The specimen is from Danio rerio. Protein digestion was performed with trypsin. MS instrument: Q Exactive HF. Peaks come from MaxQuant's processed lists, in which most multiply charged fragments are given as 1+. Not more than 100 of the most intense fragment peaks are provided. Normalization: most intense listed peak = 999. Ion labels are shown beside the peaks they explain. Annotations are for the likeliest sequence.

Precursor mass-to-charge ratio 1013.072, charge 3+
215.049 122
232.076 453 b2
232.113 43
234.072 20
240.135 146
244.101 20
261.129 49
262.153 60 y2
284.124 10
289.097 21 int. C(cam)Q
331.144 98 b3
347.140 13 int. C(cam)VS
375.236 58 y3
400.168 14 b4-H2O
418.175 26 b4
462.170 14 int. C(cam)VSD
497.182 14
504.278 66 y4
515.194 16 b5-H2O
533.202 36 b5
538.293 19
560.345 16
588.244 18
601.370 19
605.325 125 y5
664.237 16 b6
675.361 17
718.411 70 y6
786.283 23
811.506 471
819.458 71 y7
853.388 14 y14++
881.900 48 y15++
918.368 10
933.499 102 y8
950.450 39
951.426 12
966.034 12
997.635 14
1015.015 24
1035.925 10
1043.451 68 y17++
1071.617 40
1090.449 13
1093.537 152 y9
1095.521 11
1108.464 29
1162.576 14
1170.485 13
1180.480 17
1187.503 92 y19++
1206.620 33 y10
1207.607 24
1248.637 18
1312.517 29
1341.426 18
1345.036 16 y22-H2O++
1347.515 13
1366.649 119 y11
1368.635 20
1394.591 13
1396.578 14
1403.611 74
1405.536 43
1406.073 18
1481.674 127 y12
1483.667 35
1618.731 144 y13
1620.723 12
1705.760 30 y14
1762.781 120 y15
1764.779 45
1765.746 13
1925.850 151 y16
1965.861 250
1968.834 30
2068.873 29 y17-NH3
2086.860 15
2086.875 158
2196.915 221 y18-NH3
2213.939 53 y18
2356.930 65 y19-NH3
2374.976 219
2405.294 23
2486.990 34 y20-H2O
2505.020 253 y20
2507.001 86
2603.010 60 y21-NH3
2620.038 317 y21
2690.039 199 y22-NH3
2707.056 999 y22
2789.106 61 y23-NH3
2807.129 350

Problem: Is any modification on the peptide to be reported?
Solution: Yes, this peptide carries carbamidomethylation on C2, carbamidomethylation on C7, carbamidomethylation on C9, carbamidomethylation on C15 and carbamidomethylation on C17.

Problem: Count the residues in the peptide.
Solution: Its length is 25 residues.

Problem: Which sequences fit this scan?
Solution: AC(cam)VSDMC(cam)QC(cam)YGSHDC(cam)LC(cam)NTLTEISR, firm

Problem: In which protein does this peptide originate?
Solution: Uncharacterized protein muc5.2 (muc5.2, A0AB32TF33), residues 274 to 298.

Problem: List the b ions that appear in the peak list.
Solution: b2, b3, b4, b5 and b6.